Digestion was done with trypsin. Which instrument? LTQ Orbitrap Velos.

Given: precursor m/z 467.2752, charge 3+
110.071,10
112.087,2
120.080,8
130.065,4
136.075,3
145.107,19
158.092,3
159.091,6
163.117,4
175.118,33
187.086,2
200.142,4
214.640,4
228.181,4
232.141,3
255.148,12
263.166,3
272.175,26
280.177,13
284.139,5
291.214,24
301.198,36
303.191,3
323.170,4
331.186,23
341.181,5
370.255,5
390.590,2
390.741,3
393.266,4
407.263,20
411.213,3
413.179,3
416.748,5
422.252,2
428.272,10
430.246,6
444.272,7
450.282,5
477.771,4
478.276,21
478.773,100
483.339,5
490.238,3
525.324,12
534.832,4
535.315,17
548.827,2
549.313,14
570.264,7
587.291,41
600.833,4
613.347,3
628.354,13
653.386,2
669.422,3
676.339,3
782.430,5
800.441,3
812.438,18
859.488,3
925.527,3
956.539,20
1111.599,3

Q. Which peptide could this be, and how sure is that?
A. [iTRAQ4plex]-WIPK[iTRAQ4plex]PWER
Confidence in the match: 99%

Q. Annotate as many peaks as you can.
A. 112.09: imm R-NH3, 145.11: intact tag, 158.09: y1-NH3, 159.09: imm W, 175.12: y1, 284.14: PW internal, 303.19: a1, 331.19: b1, 370.26: PK[iTRAQ4plex] internal, 407.26: b4++, 413.18: PWE internal, 430.25: y5++, 444.27: b2, 478.77: y6++, 483.34: IPK[iTRAQ4plex] internal, 490.24: y3, 535.32: y7++, 548.83: b6++, 570.26: y4-NH3, 587.29: y4, 613.35: b7++, 653.39: PK[iTRAQ4plex]PW internal, 782.43: PK[iTRAQ4plex]PWE internal, 859.49: y5, 956.54: y6

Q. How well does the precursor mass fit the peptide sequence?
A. The calculated m/z comes out at 467.2745, for an error of +1.6 ppm.

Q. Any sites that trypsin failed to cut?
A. It has none.

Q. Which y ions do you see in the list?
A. y1, y3, y4, y5, y6 and y7.